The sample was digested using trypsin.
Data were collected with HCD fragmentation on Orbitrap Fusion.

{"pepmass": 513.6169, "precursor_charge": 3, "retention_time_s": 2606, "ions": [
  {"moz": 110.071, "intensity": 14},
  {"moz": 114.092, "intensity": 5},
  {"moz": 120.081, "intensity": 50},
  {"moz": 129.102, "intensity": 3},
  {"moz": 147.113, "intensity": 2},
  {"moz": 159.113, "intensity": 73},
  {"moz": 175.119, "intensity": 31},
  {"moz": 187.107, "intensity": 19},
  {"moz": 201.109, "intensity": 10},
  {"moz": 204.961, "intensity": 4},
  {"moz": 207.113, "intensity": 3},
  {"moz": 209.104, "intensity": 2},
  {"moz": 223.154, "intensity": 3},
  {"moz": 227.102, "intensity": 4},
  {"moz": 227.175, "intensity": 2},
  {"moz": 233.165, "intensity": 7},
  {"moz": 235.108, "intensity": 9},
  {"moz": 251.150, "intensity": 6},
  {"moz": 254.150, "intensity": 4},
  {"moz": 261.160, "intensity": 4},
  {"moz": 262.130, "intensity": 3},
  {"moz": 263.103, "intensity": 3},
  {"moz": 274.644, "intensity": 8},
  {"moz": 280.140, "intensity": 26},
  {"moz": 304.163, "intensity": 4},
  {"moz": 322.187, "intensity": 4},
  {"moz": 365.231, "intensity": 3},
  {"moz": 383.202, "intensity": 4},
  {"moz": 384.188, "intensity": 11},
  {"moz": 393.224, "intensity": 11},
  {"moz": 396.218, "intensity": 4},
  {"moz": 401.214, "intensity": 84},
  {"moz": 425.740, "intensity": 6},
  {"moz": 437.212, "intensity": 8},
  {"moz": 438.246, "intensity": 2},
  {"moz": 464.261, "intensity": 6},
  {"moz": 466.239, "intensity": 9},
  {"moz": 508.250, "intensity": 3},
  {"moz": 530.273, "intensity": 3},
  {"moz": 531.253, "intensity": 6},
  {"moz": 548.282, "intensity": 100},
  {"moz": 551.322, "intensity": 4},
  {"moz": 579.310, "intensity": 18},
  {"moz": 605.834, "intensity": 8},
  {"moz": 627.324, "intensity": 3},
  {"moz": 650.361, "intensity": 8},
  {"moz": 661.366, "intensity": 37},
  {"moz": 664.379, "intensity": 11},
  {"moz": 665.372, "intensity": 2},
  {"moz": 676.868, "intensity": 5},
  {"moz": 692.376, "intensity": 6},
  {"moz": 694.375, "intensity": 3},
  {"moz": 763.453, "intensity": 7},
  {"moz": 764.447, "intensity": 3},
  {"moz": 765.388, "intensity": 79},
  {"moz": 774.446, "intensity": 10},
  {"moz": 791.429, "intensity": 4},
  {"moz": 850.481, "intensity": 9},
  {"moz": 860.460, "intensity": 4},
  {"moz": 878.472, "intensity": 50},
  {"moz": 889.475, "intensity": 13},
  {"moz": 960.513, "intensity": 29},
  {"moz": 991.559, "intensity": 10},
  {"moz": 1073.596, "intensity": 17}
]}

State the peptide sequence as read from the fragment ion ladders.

The precursor appears at m/z 513.6169 with charge 3+; its neutral mass is 1537.829 Da.

The y series goes from the C-terminus, and its starting value is water plus a proton (19.018):
y1 175.119: +156.101 = R
y2 304.163: +129.044 = E
y3 401.214: +97.051 = P
y4 548.282: +147.068 = F
y5 661.366: +113.084 = L/I
y6 774.446: +113.080 = L/I
y7 889.475: +115.029 = D
y8 960.513: +71.038 = A
y9 1073.596: +113.083 = L/I
Taking the last y ion from MH+ leaves 465.24 = a stretch that the mass alone does not identify

b ladder as read from the N-terminus, with a proton (1.007) as the base:
b2 187.107: +186.100 = a gap, perhaps S + V
b? 466.239: +279.132 = a stretch that the mass alone does not identify
b? 650.361: +184.122 = a gap, perhaps A + L/I
b? 765.388: +115.027 = D
b? 878.472: +113.084 = L/I
b? 991.559: +113.087 = L/I

These steps get as far as <gap 186.100><gap 279.132>LADLLFPER, leaving the gaps open. Leu and Ile weigh the same, so both are written L.

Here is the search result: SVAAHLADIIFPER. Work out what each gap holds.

Gap 186.100 -> SV (186.100)
Gap 279.132 -> AAH (279.133)
Its calculated mass is 1537.825 Da, and the precursor gives 1537.829.

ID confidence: 99%
Matched peaks: 110.07 imm. H; 120.08 imm. F; 159.11 a2; 175.12 y1; 187.11 b2; 201.11 y3 2+; 209.10 AH internal; 223.15 HL-CO internal; 227.10 PE internal; 227.18 II internal; 233.17 IF-CO internal; 251.15 HL internal; 261.16 IF internal; 274.64 y4 2+; 280.14 AAH internal; 304.16 y2; 322.19 AHL internal; 383.20 y3-H2O; 384.19 y3-NH3; 393.22 AAHL internal; 401.21 y3; 437.21 HLAD internal; 438.25 a5; 466.24 b5; 530.27 y4-H2O; 531.25 y4-NH3; 548.28 y4; 605.83 y10 2+; 650.36 b7; 661.37 y5; 676.87 y12 2+; 765.39 b8; 774.45 y6; 850.48 a9; 860.46 b9-H2O; 878.47 b9; 889.48 y7; 960.51 y8; 991.56 b10; 1073.60 y9